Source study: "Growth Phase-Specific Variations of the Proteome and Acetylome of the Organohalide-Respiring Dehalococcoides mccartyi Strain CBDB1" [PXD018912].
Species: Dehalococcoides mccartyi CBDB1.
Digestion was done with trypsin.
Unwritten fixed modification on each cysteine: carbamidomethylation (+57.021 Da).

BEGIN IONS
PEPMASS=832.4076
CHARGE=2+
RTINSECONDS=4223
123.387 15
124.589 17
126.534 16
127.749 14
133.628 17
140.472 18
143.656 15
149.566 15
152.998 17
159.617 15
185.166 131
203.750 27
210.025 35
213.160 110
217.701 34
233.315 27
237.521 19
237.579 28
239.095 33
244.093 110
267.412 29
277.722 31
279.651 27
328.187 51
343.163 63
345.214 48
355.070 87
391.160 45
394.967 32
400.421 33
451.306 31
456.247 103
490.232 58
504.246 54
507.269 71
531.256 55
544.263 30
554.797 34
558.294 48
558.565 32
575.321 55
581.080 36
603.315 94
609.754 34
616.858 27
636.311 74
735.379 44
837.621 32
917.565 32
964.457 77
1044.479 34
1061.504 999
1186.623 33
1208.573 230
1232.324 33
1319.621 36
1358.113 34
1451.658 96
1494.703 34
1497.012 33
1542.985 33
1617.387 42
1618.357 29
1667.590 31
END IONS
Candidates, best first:
  IVDQFPNDVEAFNR - 99%
Modifications: none | Formula: C74H110N20O24 | Precursor error: +0.3 ppm | Share of listed intensity explained: 64% | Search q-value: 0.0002 | Neutral mass: 1662.801 Da
Annotation: y(4) (507.27), y(5) (636.31), y(6) (735.38), y(8) (964.46), y(9) (1061.50), y(9)++ (531.26), y(10) (1208.57), y(12) (1451.66), b(2) (213.16), b(3) (328.19), b(4) (456.25), b(5) (603.32), y(9)-NH3 (1044.48), a(2) (185.17), a(5) (575.32), DQ internal (244.09), VDQ internal (343.16), DQF internal (391.16), VDQF internal (490.23)